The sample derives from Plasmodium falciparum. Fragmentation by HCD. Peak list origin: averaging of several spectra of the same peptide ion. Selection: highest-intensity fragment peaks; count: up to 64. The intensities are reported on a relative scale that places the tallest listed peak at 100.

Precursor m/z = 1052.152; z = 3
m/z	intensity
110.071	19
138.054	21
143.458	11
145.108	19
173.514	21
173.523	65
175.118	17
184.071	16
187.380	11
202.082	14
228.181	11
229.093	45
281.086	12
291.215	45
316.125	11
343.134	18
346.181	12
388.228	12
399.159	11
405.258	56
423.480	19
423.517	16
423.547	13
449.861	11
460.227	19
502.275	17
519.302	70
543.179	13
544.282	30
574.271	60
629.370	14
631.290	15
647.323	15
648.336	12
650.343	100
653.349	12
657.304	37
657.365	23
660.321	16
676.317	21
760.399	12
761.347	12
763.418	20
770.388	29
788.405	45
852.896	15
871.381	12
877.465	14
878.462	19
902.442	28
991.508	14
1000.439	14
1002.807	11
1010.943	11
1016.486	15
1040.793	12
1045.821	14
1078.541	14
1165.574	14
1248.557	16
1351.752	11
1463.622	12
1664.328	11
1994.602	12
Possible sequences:
1) [iTRAQ4plex]-SNNNTINNTSNNNNTNNSSNNIMNNK[iTRAQ4plex], almost certain
Mods: an iTRAQ 4-plex tag on the N-terminus and an iTRAQ 4-plex tag on K26
Chemical formula: C115[13C]6H200N44[15N]2O51S
Theoretical neutral mass: 3153.4333 Da
Cleavages seen: 15 of 25
Peak identities:
110.071	19	none
138.054	21	none
143.458	11	none
145.108	19	tag ion
173.514	21	none
173.523	65	none
175.118	17	none
184.071	16	int. SN-H2O
187.380	11	none
202.082	14	int. SN
228.181	11	none
229.093	45	int. NN
281.086	12	none
291.215	45	y1
316.125	11	int. SNN
343.134	18	int. NNN
346.181	12	b2
388.228	12	y2-NH3
399.159	11	none
405.258	56	y2
423.480	19	none
423.517	16	none
423.547	13	none
449.861	11	none
460.227	19	b3
502.275	17	y3-NH3
519.302	70	y3
543.179	13	none
544.282	30	none
574.271	60	b4
629.370	14	none
631.290	15	none
647.323	15	none
648.336	12	none
650.343	100	y4
653.349	12	none
657.304	37	b5-H2O
657.365	23	none
660.321	16	none
676.317	21	none
760.399	12	a6
761.347	12	none
763.418	20	y5
770.388	29	b6-H2O
788.405	45	b6
852.896	15	y14-H2O++
871.381	12	none
877.465	14	y6
878.462	19	none
902.442	28	b7
991.508	14	y7
1000.439	14	none
1002.807	11	none
1010.943	11	y17-NH3++
1016.486	15	b8
1040.793	12	none
1045.821	14	none
1078.541	14	y8
1165.574	14	y9
1248.557	16	none
1351.752	11	none
1463.622	12	none
1664.328	11	none
1994.602	12	none